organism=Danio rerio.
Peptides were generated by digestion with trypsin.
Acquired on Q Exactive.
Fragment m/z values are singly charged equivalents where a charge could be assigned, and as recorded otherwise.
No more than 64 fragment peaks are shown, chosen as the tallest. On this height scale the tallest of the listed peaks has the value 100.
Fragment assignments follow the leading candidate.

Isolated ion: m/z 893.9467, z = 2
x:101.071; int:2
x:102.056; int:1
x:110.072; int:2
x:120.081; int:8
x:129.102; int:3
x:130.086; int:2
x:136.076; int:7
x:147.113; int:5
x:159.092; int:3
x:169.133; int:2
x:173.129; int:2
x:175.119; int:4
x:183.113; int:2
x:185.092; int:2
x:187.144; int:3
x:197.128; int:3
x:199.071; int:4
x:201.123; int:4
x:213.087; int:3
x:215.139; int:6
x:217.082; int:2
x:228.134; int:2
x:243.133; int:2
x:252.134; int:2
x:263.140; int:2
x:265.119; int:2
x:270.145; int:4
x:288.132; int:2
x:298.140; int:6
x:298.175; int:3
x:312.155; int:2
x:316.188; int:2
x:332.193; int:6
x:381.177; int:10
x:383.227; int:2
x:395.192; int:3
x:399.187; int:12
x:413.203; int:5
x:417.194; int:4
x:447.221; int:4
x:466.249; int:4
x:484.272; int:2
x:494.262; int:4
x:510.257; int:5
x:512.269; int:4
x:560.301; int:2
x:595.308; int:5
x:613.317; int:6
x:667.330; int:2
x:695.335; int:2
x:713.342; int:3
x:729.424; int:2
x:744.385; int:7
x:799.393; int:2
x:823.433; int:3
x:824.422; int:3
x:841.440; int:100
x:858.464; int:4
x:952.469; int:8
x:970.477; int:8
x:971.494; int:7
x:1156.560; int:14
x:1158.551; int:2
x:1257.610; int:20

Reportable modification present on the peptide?
No, none to report.

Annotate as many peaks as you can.
147.113	y1 +K
332.193	y4 +GGA
447.221	y5 +D
560.301	y6 +L
744.385	y8 +PS
841.440	y9 +P
970.477	y10 +E
1156.560	y11 +W
1257.610	y12 +T
217.082	b2 +ES
417.194	b4 +VT
129.102	y1-H2O
130.086	y1-NH3
201.123	y2-NH3
823.433	y9-H2O
824.422	y9-NH3
952.469	y10-H2O
199.071	b2-H2O
298.140	b3-H2O
399.187	b4-H2O
512.269	b5-H2O
613.317	b6-H2O
799.393	b7-H2O
102.056	a1
185.092	int(PS)
187.144	int(TL-CO)
197.128	int(TL-H2O)
215.139	int(TL)
288.132	int(TW)
298.175	int(PSL)
316.188	int(TLT)
413.203	int(PSLD)
510.257	int(PPSLD)
159.092	imm(W)

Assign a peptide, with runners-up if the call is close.
ESVTLTWEPPSLDGGAK [confident]

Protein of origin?
Titin isoform X1 (ttn.1, A0AC58GHJ4), residues 17392 to 17408.